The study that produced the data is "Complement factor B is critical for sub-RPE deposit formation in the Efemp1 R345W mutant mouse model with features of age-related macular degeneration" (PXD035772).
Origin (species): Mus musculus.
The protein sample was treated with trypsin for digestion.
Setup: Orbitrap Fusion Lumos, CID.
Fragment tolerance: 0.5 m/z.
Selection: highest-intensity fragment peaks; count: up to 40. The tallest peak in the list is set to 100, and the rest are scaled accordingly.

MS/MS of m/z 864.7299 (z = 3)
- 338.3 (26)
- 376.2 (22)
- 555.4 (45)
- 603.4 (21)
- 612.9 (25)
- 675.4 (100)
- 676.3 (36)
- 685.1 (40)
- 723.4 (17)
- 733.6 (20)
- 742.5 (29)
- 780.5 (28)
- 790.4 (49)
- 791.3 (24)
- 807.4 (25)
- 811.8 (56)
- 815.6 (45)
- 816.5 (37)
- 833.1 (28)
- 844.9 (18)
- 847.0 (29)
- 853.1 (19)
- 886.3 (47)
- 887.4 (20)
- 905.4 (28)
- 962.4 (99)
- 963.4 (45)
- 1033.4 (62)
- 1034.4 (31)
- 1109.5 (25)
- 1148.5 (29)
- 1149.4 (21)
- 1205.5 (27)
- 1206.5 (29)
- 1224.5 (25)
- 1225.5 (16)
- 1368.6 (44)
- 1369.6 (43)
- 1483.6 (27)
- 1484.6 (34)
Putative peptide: [TMT6plex]-IGGDAGDAFDGYDFGDDPSDK[TMT6plex] - 99%
Modified residues: a TMT 6/10/11-plex tag on the N-terminus and a TMT 6/10/11-plex tag on K21
Elemental formula: C107[13C]8H164N24[15N]2O42
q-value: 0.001
Source protein: Fibrinogen gamma chain (Fgg, Q8VCM7)
Residues: 307-327
Protein's organism: Mus musculus
Observed mass: 2591.168 Da
Ions assigned:
m/z 376.2: y1
m/z 675.4: y4
m/z 338.3: y4^2+
m/z 790.4: y5
m/z 905.4: y6
m/z 962.4: y7
m/z 1109.5: y8
m/z 555.4: y8^2+
m/z 1224.5: y9
m/z 612.9: y9^2+
m/z 780.5: y12^2+
m/z 886.3: b8
m/z 1033.4: b9
m/z 1148.5: b10
m/z 1205.5: b11
m/z 603.4: b11^2+
m/z 1368.6: b12
m/z 685.1: b12^2+
m/z 1483.6: b13
m/z 742.5: b13^2+
m/z 1206.5: y9-18
m/z 815.6: b14^2+ or b7
m/z 676.3: y4 isotope
m/z 791.3: y5 isotope
m/z 963.4: y7 isotope
m/z 1034.4: b9 isotope
m/z 1149.4: b10 isotope
m/z 1225.5: y9 isotope
m/z 1369.6: b12 isotope